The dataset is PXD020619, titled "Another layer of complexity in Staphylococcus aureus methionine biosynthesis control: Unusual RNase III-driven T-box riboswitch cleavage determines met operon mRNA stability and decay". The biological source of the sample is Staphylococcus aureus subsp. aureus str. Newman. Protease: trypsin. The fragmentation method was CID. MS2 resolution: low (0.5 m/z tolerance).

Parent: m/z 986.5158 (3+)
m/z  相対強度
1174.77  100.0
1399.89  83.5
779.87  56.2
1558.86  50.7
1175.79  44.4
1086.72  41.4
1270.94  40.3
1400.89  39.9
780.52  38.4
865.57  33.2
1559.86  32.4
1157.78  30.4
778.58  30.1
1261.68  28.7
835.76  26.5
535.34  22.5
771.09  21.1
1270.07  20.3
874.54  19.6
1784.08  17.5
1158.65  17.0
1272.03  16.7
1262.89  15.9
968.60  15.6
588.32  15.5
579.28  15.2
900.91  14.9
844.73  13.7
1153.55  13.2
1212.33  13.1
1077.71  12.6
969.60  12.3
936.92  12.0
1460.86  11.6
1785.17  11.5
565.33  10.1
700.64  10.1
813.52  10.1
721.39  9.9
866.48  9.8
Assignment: KEYPNIEIVAIEPEASPVLSGGEPGPHK (probable)
Calculated mass: 2956.5182 Da
Mass error: +2.5 ppm
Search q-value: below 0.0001
Protein match: Cysteine synthase (cysK, P63870)
Organism: Staphylococcus aureus
Order taken from the database: K1-E7, I8-V9, P13-E14, V18-L19, G22-E23, P24-K28
Peak assignments:
535.34  y5
700.64  b12++
721.39  y7
771.09  y16-H2O++
778.58  y8
779.87  y16++
813.52  b14++
835.76  y17-H2O++
844.73  y17++
865.57  y9
866.48  y9 iso1
874.54  b7
900.91  y18++ or y26+++
936.92  y19++
1077.71  y11
1086.72  b9
1157.78  b10
1158.65  b10 iso1
1174.77  y12
1175.79  y12 iso1
1212.33  b23++
1261.68  y13
1270.94  b11
1272.03  b11 iso1
1399.89  b12
1400.89  b12 iso1
1558.86  y16
1559.86  y16 iso1
1784.08  b16
1785.17  b16 iso1